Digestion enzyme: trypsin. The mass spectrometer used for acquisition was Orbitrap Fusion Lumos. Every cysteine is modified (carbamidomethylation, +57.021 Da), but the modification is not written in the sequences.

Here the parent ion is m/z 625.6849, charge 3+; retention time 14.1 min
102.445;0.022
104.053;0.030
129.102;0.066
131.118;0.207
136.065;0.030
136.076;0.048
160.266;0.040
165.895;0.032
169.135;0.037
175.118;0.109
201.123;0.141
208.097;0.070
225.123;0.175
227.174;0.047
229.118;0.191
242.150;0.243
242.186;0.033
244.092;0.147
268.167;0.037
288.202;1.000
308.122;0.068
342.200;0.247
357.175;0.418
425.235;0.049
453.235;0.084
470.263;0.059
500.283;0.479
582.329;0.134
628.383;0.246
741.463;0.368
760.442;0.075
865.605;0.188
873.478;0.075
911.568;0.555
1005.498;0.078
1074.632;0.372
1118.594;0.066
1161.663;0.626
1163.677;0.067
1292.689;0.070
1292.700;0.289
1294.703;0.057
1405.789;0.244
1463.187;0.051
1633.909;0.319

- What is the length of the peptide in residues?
  It has 16 residues.

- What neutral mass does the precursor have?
  In daltons, 1874.033, from (m/z − 1.00728) × 3.

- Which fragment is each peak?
  y1 175.118, y2 288.202, y4 500.283, y5 628.383, y6 741.463, y8 911.568, y11 1292.700, y12 1405.789, y14 1633.909, b2 242.150, b3 357.175, b4 470.263, b2-NH3 225.123, b4-NH3 453.235, DL-CO internal 201.123, LL internal 227.174, DL internal 229.118, LK internal 242.186, QD internal 244.092, DLL internal 342.200, immonium M 104.053

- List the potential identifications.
  IQDLLM[Oxidation]SFGILKPDLR (99%)

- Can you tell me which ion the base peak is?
  Ion: y2. m/z: 288.202. Corresponds to the last 2 residues (LR), charge 1+.

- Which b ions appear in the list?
  b2, b3 and b4.

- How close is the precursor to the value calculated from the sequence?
  The expected m/z is 625.6851, making the error -0.4 ppm.